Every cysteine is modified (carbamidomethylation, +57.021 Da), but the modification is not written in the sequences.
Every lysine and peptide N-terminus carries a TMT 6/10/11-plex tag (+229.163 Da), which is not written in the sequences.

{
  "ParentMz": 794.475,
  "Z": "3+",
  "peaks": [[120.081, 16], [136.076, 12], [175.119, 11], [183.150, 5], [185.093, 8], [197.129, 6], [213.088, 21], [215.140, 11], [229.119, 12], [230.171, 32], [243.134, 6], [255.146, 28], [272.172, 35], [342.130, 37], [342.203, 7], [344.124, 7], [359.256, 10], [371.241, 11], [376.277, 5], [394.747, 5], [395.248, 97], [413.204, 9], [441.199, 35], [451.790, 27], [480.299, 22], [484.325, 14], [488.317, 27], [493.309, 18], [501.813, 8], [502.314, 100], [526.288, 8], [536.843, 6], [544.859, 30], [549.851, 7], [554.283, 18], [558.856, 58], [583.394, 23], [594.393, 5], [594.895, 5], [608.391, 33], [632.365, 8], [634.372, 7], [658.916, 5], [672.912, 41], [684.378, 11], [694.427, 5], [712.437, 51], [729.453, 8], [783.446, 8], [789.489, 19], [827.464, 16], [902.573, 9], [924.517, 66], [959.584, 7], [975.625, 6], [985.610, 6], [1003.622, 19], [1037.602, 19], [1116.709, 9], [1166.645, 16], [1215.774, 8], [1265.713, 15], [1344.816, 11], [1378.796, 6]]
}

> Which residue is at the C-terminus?
Arginine, i.e. R.

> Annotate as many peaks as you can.
175.12 y1, 272.17 y2, 371.24 y3, 484.33 y4, 583.39 y5, 712.44 y6, 827.46 y7, 924.52 y8, 1037.60 y9, 1166.65 y10, 1265.71 y11, 1378.80 y12, 789.49 b3, 395.25 b3++, 902.57 b4, 451.79 b4++, 1003.62 b5, 502.31 b5++, 1116.71 b6, 558.86 b6++, 1215.77 b7, 608.39 b7++, 1344.82 b8, 672.91 b8++, 729.45 b9++, 255.15 y2-NH3, 694.43 y6-H2O, 985.61 b5-H2O, 493.31 b5-H2O++, 549.85 b6-H2O++, 975.63 a5, 185.09 internal PD-CO, 197.13 internal VP, 213.09 internal PD, 215.14 internal LT, 229.12 internal N[Deamidated]L, 243.13 internal EL, 342.13 internal PDE, 342.20 internal IVE, 441.20 internal PDEV, 554.28 internal PDEVI, 230.17 whole tag

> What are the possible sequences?
SKN[Deamidated]LTIVELPDEVIVPR
Confidence: 99%
Alternatives: none

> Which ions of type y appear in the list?
y1, y2, y3, y4, y5, y6, y7, y8, y9, y10, y11 and y12.

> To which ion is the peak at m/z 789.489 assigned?
Peak m/z 789.489 -> b3: the first 3 residues (SKN), charge 1+.